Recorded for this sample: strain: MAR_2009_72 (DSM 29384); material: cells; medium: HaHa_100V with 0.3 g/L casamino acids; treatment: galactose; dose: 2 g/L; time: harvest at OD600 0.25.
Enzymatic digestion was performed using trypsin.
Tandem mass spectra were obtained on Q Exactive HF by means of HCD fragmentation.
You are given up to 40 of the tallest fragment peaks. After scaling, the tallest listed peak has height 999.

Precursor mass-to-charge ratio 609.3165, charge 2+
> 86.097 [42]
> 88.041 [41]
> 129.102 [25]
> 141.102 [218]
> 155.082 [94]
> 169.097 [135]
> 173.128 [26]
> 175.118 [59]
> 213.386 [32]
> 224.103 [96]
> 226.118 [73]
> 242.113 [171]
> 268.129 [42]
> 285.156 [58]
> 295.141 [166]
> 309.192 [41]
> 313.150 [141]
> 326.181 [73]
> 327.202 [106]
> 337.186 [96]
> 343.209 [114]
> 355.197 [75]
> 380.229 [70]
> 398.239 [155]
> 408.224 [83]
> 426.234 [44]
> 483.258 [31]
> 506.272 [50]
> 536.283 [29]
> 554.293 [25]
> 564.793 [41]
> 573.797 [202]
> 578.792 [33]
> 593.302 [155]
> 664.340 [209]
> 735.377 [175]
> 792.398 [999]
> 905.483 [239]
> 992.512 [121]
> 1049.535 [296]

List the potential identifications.
* APGSIGAASYPAR, 99%

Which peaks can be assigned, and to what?
mz,ion
86.10,immonium L/I
141.10,a(2)
155.08,int. PG
169.10,b(2)
175.12,y(1)
224.10,int. PGS-H2O
226.12,b(3)
242.11,int. PGS
285.16,a(4)
295.14,b(4)-H2O
313.15,b(4)
326.18,y(3)-NH3
343.21,y(3)
355.20,int. PGSI
398.24,a(5)
408.22,b(5)-H2O
426.23,b(5)
483.26,b(6)
506.27,y(4)
536.28,b(7)-H2O
554.29,b(7)
564.79,y(12)-H2O^2
573.80,y(12)^2
593.30,y(5)
664.34,y(6)
735.38,y(7)
792.40,y(8)
905.48,y(9)
992.51,y(10)
1049.54,y(11)

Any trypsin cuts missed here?
Missed sites: 0.